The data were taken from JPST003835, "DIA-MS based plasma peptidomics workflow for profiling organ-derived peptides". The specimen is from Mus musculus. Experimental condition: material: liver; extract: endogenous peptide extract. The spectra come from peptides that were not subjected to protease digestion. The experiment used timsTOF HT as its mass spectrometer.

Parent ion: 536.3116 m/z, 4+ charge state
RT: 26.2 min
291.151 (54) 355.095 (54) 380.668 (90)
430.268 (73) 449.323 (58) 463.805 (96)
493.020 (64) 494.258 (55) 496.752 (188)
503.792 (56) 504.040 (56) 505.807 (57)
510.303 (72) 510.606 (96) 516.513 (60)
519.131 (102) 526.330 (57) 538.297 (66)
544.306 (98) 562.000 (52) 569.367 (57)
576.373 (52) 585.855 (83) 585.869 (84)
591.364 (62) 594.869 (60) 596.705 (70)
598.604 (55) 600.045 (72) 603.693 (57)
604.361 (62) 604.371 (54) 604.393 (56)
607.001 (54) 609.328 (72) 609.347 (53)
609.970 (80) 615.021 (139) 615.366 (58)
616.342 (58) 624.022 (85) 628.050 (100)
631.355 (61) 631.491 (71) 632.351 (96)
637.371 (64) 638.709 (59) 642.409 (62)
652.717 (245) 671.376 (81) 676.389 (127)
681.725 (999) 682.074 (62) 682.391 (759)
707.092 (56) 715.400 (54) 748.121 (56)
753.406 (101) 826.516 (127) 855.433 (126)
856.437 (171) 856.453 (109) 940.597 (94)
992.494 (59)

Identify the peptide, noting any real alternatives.
- VSLERKLVPKHGDRFFTI [99%]

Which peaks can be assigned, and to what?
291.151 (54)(?) 355.095 (54)(?) 380.668 (90)(?)
430.268 (73)(?) 449.323 (58)(?) 463.805 (96)(?)
493.020 (64)(?) 494.258 (55)(?) 496.752 (188)(y8^2+)
503.792 (56)(?) 504.040 (56)(?) 505.807 (57)(?)
510.303 (72)(?) 510.606 (96)(?) 516.513 (60)(?)
519.131 (102)(?) 526.330 (57)(?) 538.297 (66)(?)
544.306 (98)(?) 562.000 (52)(?) 569.367 (57)(?)
576.373 (52)(?) 585.855 (83)(?) 585.869 (84)(?)
591.364 (62)(?) 594.869 (60)(?) 596.705 (70)(?)
598.604 (55)(?) 600.045 (72)(?) 603.693 (57)(?)
604.361 (62)(?) 604.371 (54)(?) 604.393 (56)(?)
607.001 (54)(?) 609.328 (72)(y10^2+) 609.347 (53)(?)
609.970 (80)(?) 615.021 (139)(y15^3+) 615.366 (58)(?)
616.342 (58)(?) 624.022 (85)(?) 628.050 (100)(?)
631.355 (61)(?) 631.491 (71)(?) 632.351 (96)(?)
637.371 (64)(b16^3+) 638.709 (59)(?) 642.409 (62)(?)
652.717 (245)(y16^3+) 671.376 (81)(?) 676.389 (127)(?)
681.725 (999)(y17^3+) 682.074 (62)(?) 682.391 (759)(?)
707.092 (56)(?) 715.400 (54)(y12^2+) 748.121 (56)(?)
753.406 (101)(?) 826.516 (127)(b7) 855.433 (126)(y7)
856.437 (171)(?) 856.453 (109)(?) 940.597 (94)(?)
992.494 (59)(y8)

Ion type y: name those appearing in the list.
y7, y8, y10, y12, y15, y16 and y17.

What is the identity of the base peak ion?
The peak at m/z 681.725 is the ion y17^3+, which here means the last 17 residues (SLERKLVPKHGDRFFTI), charge 3+.

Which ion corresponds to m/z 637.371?
The annotation at m/z 637.371 is b16^3+, which stands for the first 16 residues (VSLERKLVPKHGDRFF), charge 3+.